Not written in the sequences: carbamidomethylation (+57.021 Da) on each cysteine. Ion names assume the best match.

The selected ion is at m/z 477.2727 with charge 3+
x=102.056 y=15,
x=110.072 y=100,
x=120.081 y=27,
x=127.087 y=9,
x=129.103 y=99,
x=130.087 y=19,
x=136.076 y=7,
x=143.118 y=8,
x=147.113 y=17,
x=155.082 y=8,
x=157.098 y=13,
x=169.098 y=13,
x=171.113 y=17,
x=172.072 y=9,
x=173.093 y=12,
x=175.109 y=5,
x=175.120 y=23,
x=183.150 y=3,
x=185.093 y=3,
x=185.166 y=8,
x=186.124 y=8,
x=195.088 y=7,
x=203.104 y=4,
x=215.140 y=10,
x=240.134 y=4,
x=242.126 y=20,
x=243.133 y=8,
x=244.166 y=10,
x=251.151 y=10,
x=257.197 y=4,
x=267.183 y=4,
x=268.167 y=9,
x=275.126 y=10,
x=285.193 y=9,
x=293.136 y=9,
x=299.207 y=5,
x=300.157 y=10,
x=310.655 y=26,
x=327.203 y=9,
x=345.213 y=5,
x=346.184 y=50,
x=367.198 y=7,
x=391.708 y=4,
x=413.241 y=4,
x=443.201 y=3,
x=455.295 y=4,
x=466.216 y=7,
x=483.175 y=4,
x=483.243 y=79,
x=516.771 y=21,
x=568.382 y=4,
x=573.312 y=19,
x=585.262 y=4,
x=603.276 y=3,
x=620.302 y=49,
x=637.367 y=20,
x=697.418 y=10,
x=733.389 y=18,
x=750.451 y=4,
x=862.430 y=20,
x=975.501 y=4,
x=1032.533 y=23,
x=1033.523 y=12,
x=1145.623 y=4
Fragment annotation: 102.056 = imm. E; 110.072 = imm. H; 129.103 = internal GV-CO; 143.118 = internal IG-CO; 157.098 = internal GV; 169.098 = b2-NH3+; 171.113 = internal IG; 172.072 = internal GN; 175.120 = y1+; 186.124 = b2+; 195.088 = internal HG; 215.140 = internal LE-CO; 242.126 = y4++; 243.133 = internal LE; 251.151 = internal IH; 257.197 = a3+; 267.183 = b3-H2O+; 268.167 = b3-NH3+; 275.126 = internal HH; 285.193 = b3+; 300.157 = internal GLE; 310.655 = y5++; 327.203 = internal GVIG; 346.184 = y3+; 367.198 = y6++; 413.241 = internal IGLE; 455.295 = b5+; 466.216 = y4-NH3+; 483.243 = y4+; 516.771 = y9++; 568.382 = b6+; 573.312 = y10++; 603.276 = y5-NH3+; 620.302 = y5+; 697.418 = b7+; 733.389 = y6+; 862.430 = y7+; 975.501 = y8+; 1032.533 = y9+; 1145.623 = y10+
Sequence: KGVIGLEIHHGNR
Probability correct: 99%
Lower-ranked matches: -
Modifications: none | Molecular formula: C62H104N22O17 | Precursor mass error: +0.9 ppm | Intensity explained: 79% | Bond coverage: 10 of 12 | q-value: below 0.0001 | From protein: 60S ribosomal protein L9 (NCU02744, Q7SGA6) | Residues: 50-62 | Order not shown by the fragments: K1-G2, G11-N12

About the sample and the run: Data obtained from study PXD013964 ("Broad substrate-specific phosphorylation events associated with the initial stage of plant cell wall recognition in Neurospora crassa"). Taxon: Neurospora crassa. Mycelia lysed, reduced, alkylated, trypsin digested, C18 desalted; 200 µg peptides enriched for phosphopeptides by Fe3+-NTA IMAC; label-free LC-MS/MS on Q Exactive (HF) for global and phospho-proteome. Sample details: strain: FGSC 2489; genotype: wild type; medium: Vogel's salts, pre-grown on 2% sucrose; treatment: cellobiose; dose: 0.5%; time: 2 minute. The proteins had been digested by trypsin.